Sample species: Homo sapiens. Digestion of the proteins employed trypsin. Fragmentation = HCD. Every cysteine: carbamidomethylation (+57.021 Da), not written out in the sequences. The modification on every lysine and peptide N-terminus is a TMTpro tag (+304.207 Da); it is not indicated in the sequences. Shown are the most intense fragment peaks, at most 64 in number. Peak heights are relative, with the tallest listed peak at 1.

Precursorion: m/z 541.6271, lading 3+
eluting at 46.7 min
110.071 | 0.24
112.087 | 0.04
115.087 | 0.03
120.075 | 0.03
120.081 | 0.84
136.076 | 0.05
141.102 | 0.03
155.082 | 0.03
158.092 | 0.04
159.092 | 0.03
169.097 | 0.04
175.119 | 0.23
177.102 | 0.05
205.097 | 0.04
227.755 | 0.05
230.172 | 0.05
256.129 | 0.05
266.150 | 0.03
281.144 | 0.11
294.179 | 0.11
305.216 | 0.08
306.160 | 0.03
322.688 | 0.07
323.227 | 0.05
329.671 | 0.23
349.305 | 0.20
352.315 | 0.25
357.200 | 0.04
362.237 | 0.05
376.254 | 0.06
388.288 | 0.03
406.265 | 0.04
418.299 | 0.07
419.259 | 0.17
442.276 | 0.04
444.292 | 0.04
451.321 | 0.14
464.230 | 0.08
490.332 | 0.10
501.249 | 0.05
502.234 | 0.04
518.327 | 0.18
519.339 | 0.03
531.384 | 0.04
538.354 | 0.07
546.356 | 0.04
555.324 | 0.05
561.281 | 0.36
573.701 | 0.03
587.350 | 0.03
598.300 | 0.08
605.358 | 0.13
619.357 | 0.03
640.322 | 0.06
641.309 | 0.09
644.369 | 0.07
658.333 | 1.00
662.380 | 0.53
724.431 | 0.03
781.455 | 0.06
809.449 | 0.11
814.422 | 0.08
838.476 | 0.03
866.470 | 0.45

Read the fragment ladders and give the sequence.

The 3+ precursor at m/z 541.6271 corresponds to a neutral mass of 1621.859 Da.

y fragments, read from the C-terminus, starting with one water and one proton (19.018):
y1 175.119: +156.101 = R
y2 306.160: +131.041 = M
y4 464.230: +158.070 = maybe A + S, or G + T; order not shown
y5 561.281: +97.051 = P
y6 658.333: +97.052 = P
y 814.422: +156.089 = maybe R, or G + V; order not shown
The whole peptide (MH+) lies 808.44 above the last y ion, matching unidentified residues

Series: b; read from: N-terminus; start: a proton (1.007):
b1 362.237: +361.230 = G with the terminal +304.21
b2 419.259: +57.022 = G
b3 518.327: +99.068 = V
b4 605.358: +87.031 = S
b5 662.380: +57.022 = G
b6 809.449: +147.069 = F
b7 866.470: +57.021 = G

Between the cleavages of b 866.470 and y 658.333, by the precursor mass: 99.07 = V

These steps get as far as GGVSGFGVPP[158.070]MR, leaving the gaps open.

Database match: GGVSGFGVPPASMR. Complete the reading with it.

AS accounts for the 158.070 gap (calc. 158.069).
Total: 1621.857 Da calculated, 1621.859 Da from the precursor.

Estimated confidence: 99%
Marked peaks: 112.087 is Imm-R-NH3 | 120.081 is Imm-F | 141.102 is PA-CO internal | 158.092 is y1-NH3 | 169.097 is PA internal | 175.119 is y1 | 177.102 is GF-CO internal | 205.097 is GF internal | 256.129 is PAS internal | 266.150 is PPA internal | 281.144 is y5^2 | 305.216 is tag ion | 306.160 is y2 | 329.671 is y6^2 | 362.237 is b1 | 419.259 is b2 | 464.230 is y4 | 490.332 is a3 | 501.249 is y10-NH3^2 | 518.327 is b3 | 561.281 is y5 | 587.350 is b4-H2O | 605.358 is b4 | 640.322 is y6-H2O | 641.309 is y6-NH3 | 644.369 is b5-H2O | 658.333 is y6 | 662.380 is b5 | 781.455 is a6 | 809.449 is b6 | 814.422 is y8 | 838.476 is a7 | 866.470 is b7